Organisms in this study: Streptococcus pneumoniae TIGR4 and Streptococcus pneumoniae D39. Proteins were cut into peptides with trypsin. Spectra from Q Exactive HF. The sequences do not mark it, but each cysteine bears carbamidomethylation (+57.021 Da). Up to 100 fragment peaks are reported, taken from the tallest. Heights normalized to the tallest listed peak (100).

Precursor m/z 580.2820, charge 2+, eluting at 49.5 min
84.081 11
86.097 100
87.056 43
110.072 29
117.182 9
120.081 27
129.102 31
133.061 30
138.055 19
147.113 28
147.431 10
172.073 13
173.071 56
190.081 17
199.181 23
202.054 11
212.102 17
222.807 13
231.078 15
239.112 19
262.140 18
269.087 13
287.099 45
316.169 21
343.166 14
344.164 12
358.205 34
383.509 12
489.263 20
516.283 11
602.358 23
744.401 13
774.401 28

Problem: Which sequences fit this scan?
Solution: DGNVGDIGGIDK
ID confidence: secure, 99%

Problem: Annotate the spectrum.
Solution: {"immonium L/I": 86.097, "b3": 287.099, "immonium N": 87.056, "y1-H2O": 129.102, "y1": 147.113, "y8": 774.401, "y6": 602.358, "y5": 489.263, "y2": 262.140, "b3-H2O": 269.087, "immonium K-NH3": 84.081}

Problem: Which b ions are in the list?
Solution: b3.

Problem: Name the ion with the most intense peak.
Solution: m/z 86.097, ion immonium L/I, the immonium ion of leucine or isoleucine.